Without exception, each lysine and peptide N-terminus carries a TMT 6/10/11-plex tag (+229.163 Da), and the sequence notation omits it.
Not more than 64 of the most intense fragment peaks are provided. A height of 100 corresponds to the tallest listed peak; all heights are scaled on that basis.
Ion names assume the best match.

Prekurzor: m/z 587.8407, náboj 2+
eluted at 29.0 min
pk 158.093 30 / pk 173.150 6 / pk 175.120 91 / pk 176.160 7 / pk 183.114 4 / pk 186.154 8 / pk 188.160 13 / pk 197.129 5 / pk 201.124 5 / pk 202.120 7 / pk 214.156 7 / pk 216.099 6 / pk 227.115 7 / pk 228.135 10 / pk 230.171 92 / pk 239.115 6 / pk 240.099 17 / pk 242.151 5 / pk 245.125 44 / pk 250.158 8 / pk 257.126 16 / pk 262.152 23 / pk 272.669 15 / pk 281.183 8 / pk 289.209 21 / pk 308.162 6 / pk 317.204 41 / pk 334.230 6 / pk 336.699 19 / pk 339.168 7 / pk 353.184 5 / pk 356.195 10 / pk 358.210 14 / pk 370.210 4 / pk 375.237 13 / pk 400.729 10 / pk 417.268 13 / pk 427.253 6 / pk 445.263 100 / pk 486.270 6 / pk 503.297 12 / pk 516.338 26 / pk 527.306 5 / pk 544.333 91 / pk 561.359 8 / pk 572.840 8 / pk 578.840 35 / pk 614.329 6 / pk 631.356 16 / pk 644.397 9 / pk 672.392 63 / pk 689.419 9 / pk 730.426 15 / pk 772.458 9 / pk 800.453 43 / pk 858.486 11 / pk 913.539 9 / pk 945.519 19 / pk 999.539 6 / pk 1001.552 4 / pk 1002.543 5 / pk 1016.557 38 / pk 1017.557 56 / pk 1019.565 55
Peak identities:
175.120,y1
262.152,y2
375.237,y3
503.297,y4
631.356,y5
730.426,y6
858.486,y7
317.204,b1
445.263,b2
544.333,b3
672.392,b4
800.453,b5
913.539,b6
158.093,y1-17
245.125,y2-17
358.210,y3-17
486.270,y4-17
614.329,y5-17
427.253,b2-18
527.306,b3-17
289.209,a1
417.268,a2
516.338,a3
644.397,a4
772.458,a5
578.840,precursor-18(2+)
183.114,int(LS-18)
201.124,int(LS)
214.156,int(QL-28)
228.135,int(QV)
242.151,int(QL)
257.126,int(QQ)
356.195,int(QVQ)
370.210,int(QQL)
230.171,intact tag
Candidate: SQVQQLSR
How sure: 99%
Other candidates: -
Chemical formula: C46[13C]4H88N15[15N]O16
Precursor error: -0.0 ppm
Explained intensity: 71%
Backbone bonds with an ion: 7 of 7
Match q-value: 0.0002
Neutral mass: 1173.667 Da
Order not fixed by the main ion series: none

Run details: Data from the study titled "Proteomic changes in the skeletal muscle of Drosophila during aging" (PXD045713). Taxonomy: Drosophila melanogaster. Sample conditions: run type: fraction series; strain: w1118; material: thorax (skeletal muscle), male; mixed conditions: age 1 week and 8 weeks; fraction: 12. Enzymatic digestion was performed using trypsin. The spectra come from Orbitrap Fusion, and fragmentation was by HCD.